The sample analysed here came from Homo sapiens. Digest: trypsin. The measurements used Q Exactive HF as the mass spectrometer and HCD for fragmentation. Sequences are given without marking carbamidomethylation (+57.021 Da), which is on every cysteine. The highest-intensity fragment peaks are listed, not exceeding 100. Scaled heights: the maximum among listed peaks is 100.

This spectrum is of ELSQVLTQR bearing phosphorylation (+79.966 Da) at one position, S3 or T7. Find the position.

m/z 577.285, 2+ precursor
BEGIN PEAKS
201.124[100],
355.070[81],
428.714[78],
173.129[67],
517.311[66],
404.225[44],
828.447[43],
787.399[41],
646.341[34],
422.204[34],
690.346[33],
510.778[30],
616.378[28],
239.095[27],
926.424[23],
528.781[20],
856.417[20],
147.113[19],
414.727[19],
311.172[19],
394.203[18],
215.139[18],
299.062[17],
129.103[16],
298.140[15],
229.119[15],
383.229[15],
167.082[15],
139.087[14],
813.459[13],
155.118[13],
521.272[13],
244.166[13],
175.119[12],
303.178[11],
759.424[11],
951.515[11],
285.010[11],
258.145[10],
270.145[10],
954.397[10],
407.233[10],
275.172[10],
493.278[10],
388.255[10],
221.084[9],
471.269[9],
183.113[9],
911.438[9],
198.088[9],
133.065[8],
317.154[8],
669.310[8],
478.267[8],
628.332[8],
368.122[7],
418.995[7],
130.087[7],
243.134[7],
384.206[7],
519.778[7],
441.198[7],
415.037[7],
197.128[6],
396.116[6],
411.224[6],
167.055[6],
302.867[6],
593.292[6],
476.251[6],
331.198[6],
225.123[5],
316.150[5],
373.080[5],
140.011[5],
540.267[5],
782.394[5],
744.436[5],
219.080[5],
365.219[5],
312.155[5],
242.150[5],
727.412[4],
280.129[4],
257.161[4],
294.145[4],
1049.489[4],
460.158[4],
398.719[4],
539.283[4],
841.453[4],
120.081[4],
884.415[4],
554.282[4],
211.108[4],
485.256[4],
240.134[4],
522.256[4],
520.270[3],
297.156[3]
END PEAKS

y3+ at 404.225, y4+ at 517.311 and y5+ at 616.378: consistent with S3, not with T7. The modification is on S3: ELS[Phospho]QVLTQR.

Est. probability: 0.99
Ions assigned: y1+ (175.12) | y2+ (303.18) | y3+ (404.23) | y4+ (517.31) | y5+ (616.38) | y6+ (744.44) | y7+ (911.44) | b2+ (243.13) | y6-NH3+ (727.41) | y7-H3PO4+ (813.46) | y7-H3PO4++ (407.23) | b2-H2O+ (225.12) | b3-H3PO4+ (312.16) | b5-H3PO4+ (539.28) | a2+ (215.14)